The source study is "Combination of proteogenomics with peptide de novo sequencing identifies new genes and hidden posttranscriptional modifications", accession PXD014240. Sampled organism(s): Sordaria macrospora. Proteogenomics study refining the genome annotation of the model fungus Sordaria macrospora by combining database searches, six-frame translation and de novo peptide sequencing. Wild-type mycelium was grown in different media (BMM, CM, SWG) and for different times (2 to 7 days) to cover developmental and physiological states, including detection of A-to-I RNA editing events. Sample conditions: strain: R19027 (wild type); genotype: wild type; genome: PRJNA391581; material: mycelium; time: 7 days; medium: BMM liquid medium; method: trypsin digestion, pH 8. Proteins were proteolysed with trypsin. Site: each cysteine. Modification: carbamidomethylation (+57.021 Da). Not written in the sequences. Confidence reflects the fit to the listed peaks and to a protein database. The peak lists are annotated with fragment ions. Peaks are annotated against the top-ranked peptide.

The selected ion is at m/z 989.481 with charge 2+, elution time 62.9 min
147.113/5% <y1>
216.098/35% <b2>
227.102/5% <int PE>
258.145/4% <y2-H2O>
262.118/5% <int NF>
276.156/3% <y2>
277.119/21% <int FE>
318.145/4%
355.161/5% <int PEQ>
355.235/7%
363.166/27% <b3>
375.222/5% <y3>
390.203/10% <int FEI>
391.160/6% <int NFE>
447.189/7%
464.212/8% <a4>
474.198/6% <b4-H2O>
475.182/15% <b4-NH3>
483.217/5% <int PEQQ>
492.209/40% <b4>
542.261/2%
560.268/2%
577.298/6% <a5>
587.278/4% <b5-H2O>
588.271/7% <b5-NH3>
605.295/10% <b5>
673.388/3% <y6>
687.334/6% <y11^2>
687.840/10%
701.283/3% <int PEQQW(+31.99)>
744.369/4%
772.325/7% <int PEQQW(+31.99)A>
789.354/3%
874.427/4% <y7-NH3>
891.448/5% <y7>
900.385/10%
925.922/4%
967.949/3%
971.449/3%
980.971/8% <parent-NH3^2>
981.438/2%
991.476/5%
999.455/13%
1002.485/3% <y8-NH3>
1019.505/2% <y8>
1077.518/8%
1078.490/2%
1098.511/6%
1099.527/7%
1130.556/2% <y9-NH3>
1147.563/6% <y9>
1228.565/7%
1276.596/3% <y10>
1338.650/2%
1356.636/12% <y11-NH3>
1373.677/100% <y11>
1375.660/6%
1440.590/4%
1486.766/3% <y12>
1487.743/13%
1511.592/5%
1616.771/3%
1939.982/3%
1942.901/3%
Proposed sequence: TNFEIPEQQW(+31.99)AQVVEK (confidence 0.90)
Theoretical neutral mass: 1976.9480 Da; Bond coverage: 12 of 15; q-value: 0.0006; Protein: alcohol dehydrogenase (SMACR_02442, A0A8S8ZTK0); Location: 2-17; Order taken from the database: T1-N2, A11-V13